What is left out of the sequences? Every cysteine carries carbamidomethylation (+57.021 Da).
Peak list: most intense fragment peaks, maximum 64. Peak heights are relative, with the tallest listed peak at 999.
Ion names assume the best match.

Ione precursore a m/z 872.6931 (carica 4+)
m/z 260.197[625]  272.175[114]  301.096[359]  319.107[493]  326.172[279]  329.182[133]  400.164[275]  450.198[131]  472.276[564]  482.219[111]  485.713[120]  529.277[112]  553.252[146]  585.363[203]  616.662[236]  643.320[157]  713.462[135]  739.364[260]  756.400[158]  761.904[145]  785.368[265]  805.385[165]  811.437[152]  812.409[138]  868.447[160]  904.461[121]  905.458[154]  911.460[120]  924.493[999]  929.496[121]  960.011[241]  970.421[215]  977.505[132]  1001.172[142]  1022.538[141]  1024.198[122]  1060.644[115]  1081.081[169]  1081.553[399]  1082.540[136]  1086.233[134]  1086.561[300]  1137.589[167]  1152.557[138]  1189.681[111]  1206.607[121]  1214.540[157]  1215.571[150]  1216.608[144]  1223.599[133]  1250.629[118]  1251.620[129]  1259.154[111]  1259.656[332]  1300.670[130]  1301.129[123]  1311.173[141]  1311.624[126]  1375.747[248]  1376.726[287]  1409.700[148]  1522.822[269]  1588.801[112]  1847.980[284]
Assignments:
260.20 → y2
472.28 → y4
585.36 → y5
713.46 → y6
1060.64 → y9
1189.68 → y10
1375.75 → y12
1522.82 → y13
761.90 → y13(2+)
811.44 → y14(2+)
1847.98 → y16
924.49 → y16(2+)
616.66 → y16(3+)
960.01 → y17(2+)
1081.08 → y20(2+)
1137.59 → y21(2+)
1259.66 → y23(2+)
1024.20 → y29(3+)
1086.23 → y31(3+)
319.11 → b3
450.20 → b9(2+)
970.42 → b10
485.71 → b10(2+)
1214.54 → b12
785.37 → b16(2+)
301.10 → b3-H2O
400.16 → b4-H2O
868.45 → parent-NH3(4+)
326.17 → internal PEV
329.18 → internal ASVA
529.28 → internal PFIGN
1086.56 → y31(3+) 13C
Hits:
1) CASVAAMAHAPFIGNAAPEVFGEESFLKLPDLK	99%
Molecular formula: C158H243N39O46S2
Intensity explained: 63%
Bond coverage: 18 of 32
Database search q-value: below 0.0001
Observed mass: 3486.743 Da
Stretches of unproven order: C1-A2, A5-H9, P11-F12, G14-A16, P18-E19, G22-E23, S25-L27, P30-D31, L32-K33

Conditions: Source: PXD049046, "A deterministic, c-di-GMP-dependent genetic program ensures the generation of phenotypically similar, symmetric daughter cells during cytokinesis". The biological material was derived from Myxococcus xanthus. Recorded for this sample: material: cells; treatment: biotin 100 µM and cephalexin 35 µg/ml; time: 4 h; medium: 1% CTT liquid medium; extract: streptavidin enrichment of biotinylated proteins, on-bead tryptic digest. Digestion enzyme: trypsin. Data were collected with HCD fragmentation on Orbitrap Exploris 480.